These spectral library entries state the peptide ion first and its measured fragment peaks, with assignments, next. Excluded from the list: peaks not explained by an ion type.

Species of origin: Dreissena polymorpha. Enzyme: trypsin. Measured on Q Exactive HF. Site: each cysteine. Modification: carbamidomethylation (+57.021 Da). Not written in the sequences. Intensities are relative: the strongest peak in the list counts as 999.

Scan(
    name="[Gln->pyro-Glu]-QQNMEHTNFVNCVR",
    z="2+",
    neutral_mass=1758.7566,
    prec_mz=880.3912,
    ions=[(133.043,94,"immonium C(cam)"),(175.119,407,"y1"),(240.098,105,"b2"),(267.109,107,"internal EH"),(354.142,856,"b3"),(434.221,89,"y3"),(485.181,161,"b4"),(548.260,353,"y4"),(564.771,340,"y9-18(2+)"),(647.327,302,"y5"),(723.292,93,"a6"),(751.291,270,"b6"),(794.399,246,"y6"),(852.329,95,"b7"),(871.392,162,"prec-18(2+)"),(871.879,310,"prec-17(2+)"),(908.445,632,"y7"),(1009.490,999,"y8"),(1146.535,556,"y9"),(1275.586,347,"y10")]
)
Probability correct: 90%

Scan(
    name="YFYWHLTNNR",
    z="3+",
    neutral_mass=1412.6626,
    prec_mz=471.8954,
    ions=[(110.072,190,"immonium H"),(112.087,13,"immonium R-17"),(120.081,293,"immonium F"),(136.076,999,"immonium Y"),(159.092,139,"immonium W"),(175.119,85,"y1"),(223.155,57,"internal HL-28"),(251.149,65,"internal HL"),(272.133,16,"y2-17"),(283.144,232,"a2"),(311.137,45,"b2"),(324.144,61,"internal WH"),(368.696,42,"y6-18(2+)"),(377.701,177,"y6(2+)"),(403.201,17,"y3"),(462.227,50,"y7-17(2+)"),(487.211,62,"internal YWH"),(504.251,198,"y4"),(552.271,42,"y8(2+)"),(600.303,13,"y5-17"),(617.336,309,"y5"),(754.395,193,"y6"),(940.470,60,"y7")]
)
Probability correct: 99%

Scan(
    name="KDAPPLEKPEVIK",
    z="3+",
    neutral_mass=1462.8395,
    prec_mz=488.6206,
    ions=[(102.055,42,"immonium E"),(129.102,999,"y1-18"),(130.086,303,"y1-17"),(141.102,80,"internal AP-28"),(147.113,396,"y1"),(159.077,38,"internal DA-28"),(169.097,35,"internal AP"),(183.149,20,"internal PL-28"),(185.165,83,"internal VI-28"),(187.071,21,"internal DA"),(211.144,22,"internal PL"),(213.160,76,"internal VI"),(226.118,30,"b2-18"),(227.102,302,"b2-17"),(240.133,136,"internal EK-18"),(244.131,28,"b2"),(255.142,32,"b5(2+)"),(258.145,125,"internal EK"),(260.196,137,"y2"),(293.183,35,"y5(2+)"),(297.155,21,"b3-18"),(298.138,32,"b3-17"),(308.198,37,"internal PPL"),(315.165,112,"b3"),(326.171,242,"internal PEV"),(340.186,68,"internal PLE"),(342.203,20,"internal EVI"),(355.197,24,"internal EKP"),(359.267,93,"y3"),(395.192,70,"b4-17"),(412.217,158,"b4"),(437.239,98,"internal PPLE"),(454.264,40,"internal KPEV"),(482.943,36,"prec-17(3+)"),(526.821,108,"y9(2+)"),(565.331,23,"internal PPLEK"),(566.341,32,"y10-18(2+)"),(575.346,359,"y10(2+)"),(585.362,322,"y5"),(610.865,28,"y11(2+)"),(622.354,31,"b6"),(668.380,31,"y12(2+)"),(713.455,70,"y6"),(734.370,21,"b7-17"),(751.398,80,"b7"),(842.495,102,"y7"),(955.582,35,"y8"),(1052.635,195,"y9")]
)
Probability correct: 99%

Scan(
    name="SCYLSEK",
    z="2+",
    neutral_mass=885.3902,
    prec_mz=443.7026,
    ions=[(84.081,222,"immonium K-17"),(86.097,241,"immonium L/I"),(101.108,23,"immonium K"),(129.102,407,"y1-18"),(130.086,266,"y1-17"),(133.043,100,"immonium C(cam)"),(136.076,755,"immonium Y"),(147.113,512,"y1"),(183.112,27,"internal LS-18"),(189.087,36,"internal SE-28"),(199.071,29,"internal SE-18"),(201.124,37,"internal LS"),(217.082,121,"internal SE"),(220.075,217,"a2"),(248.070,578,"b2"),(249.161,220,"internal YL-28"),(258.145,242,"y2-18"),(276.156,250,"y2"),(277.154,220,"internal YL"),(296.106,177,"internal CY-28"),(324.101,104,"internal CY"),(345.176,89,"y3-18"),(363.188,999,"y3"),(400.186,45,"y6(2+)"),(411.132,43,"b3"),(476.271,491,"y4"),(493.231,26,"internal YLSE"),(621.328,40,"y5-18"),(639.333,702,"y5"),(799.364,29,"y6")]
)
Probability correct: 99%

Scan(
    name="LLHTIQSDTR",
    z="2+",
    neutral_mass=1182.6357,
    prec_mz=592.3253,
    ions=[(86.097,182,"immonium L/I"),(110.072,689,"immonium H"),(158.093,17,"y1-17"),(175.119,72,"y1"),(199.180,128,"a2"),(211.118,14,"internal HT-28"),(221.104,18,"internal HT-18"),(223.154,11,"internal LH-28"),(227.176,12,"b2"),(239.115,156,"internal HT"),(251.149,111,"internal LH"),(259.140,50,"y2-17"),(276.167,999,"y2"),(334.188,31,"internal LHT-18"),(346.224,78,"b3-18"),(352.198,48,"internal LHT"),(364.234,199,"b3"),(447.272,54,"b4-18"),(465.280,57,"b4"),(470.235,292,"y8-18(2+)"),(478.225,44,"y4"),(479.242,170,"y8(2+)"),(526.777,31,"y9-18(2+)"),(560.358,37,"b5-18"),(583.321,16,"prec-18(2+)"),(589.262,18,"y5-17"),(606.285,132,"y5"),(719.368,304,"y6"),(802.407,44,"y7-18"),(803.397,14,"y7-17"),(820.416,532,"y7"),(890.476,32,"b8-18"),(908.482,19,"b8"),(939.462,16,"y8-18"),(957.472,168,"y8")]
)
Probability correct: 99%

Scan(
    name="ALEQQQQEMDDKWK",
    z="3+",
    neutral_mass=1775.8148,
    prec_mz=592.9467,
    ions=[(129.102,530,"y1-18"),(130.087,150,"y1-17"),(147.113,160,"y1"),(157.134,999,"a2"),(159.091,142,"immonium W"),(185.129,385,"b2"),(314.171,58,"b3"),(315.180,33,"y2-18"),(316.165,35,"y2-17"),(333.192,268,"y2"),(385.182,69,"internal QQQ"),(461.288,153,"y3"),(531.238,22,"y8-18(2+)"),(531.734,28,"y8-17(2+)"),(558.304,30,"y4-18"),(576.319,163,"y4"),(595.764,38,"y9-17(2+)"),(659.292,64,"y10-18(2+)"),(691.343,150,"y5"),(723.329,37,"y11-18(2+)"),(723.819,40,"y11-17(2+)"),(787.848,29,"y12-18(2+)"),(822.391,208,"y6"),(933.409,39,"y7-18"),(951.426,161,"y7"),(1190.523,95,"y9-17"),(1207.537,32,"y9"),(1318.587,30,"y10-17")]
)
Probability correct: 99%